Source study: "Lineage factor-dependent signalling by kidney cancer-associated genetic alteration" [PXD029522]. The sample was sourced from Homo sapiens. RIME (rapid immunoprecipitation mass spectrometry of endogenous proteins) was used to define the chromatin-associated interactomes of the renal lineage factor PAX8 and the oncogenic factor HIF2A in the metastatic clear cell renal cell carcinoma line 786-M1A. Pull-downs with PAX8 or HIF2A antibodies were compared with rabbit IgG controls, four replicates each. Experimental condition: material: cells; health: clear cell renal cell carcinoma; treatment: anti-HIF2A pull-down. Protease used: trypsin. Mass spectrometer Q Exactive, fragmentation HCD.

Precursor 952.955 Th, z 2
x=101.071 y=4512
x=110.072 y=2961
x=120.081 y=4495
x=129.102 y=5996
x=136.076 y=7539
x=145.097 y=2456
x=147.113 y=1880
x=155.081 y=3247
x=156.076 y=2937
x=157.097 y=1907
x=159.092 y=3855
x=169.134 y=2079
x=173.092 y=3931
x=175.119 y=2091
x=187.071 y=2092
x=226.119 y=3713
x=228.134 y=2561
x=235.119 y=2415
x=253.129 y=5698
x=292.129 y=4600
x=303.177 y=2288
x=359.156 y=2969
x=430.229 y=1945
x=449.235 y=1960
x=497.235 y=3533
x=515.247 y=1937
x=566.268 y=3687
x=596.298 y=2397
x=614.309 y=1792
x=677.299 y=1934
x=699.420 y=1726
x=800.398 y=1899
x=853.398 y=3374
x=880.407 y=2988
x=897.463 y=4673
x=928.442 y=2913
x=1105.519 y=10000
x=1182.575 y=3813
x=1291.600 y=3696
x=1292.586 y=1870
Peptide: TAEGVGVWPQWQGQQPH 99%
Chemical formula: C86H121N25O25 | Calculated mass: 1903.8965 Da | Matched intensity: 62% | Backbone bonds with an ion: 9 of 16 | Protein match: Aryl hydrocarbon receptor nuclear translocator (ARNT, P27540) | Protein's organism: Homo sapiens | Order taken from the database: T1-A2, E3-G4, V5-G6, P9-Q10, W11-Q12, G13-Q15
Explained peaks: imm(Q) at 101.071, imm(H) at 110.072, int. GV-CO at 129.102, a2 at 145.097, b2-H2O at 155.081, y1 at 156.076, int. GV at 157.097, imm(W) at 159.092, b2 at 173.092, int. EG at 187.071, int. PQ at 226.119, y2-H2O at 235.119, y2 at 253.129, b4 at 359.156, b6-H2O at 497.235, b6 at 515.247, y5 at 566.268, b7-H2O at 596.298, b7 at 614.309, y6-NH3 at 677.299, b8 at 800.398, y7 at 880.407, y9 at 1105.519, y10 at 1291.600